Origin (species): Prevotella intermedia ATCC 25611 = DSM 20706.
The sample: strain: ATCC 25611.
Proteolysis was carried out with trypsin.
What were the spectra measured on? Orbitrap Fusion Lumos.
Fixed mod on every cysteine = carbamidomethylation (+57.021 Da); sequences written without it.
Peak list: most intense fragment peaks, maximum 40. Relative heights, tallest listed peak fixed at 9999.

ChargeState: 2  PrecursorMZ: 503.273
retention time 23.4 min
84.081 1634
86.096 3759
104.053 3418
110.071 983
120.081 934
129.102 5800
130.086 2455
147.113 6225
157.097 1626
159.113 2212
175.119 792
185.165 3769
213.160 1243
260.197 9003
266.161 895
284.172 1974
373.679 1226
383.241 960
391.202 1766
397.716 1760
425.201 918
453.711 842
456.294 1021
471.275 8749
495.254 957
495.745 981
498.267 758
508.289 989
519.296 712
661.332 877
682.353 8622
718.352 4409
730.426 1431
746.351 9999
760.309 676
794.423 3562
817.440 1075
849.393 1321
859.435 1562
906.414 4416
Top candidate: LRDVM(+15.99)DLK (0.90)
Modified residues: oxidation on M5
Molecular formula: C42H76N12O14S
Calculated mass: 1004.5325 Da
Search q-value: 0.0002
Taxon: Prevotella intermedia
Neutral mass: 1004.531 Da
Fragment annotation: 746.35 (b_6+), 260.20 (y_2+), 471.28 (prec-CH4SO++), 682.35 (b_6-CH4SO+), 147.11 (y_1+), 129.10 (y_1-H2O+), 718.35 (a_6+), 86.10 (immonium L/I), 104.05 (immonium M), 130.09 (y_1-NH3+), 84.08 (immonium K-NH3), 859.44 (b_7+), 373.68 (b_6++)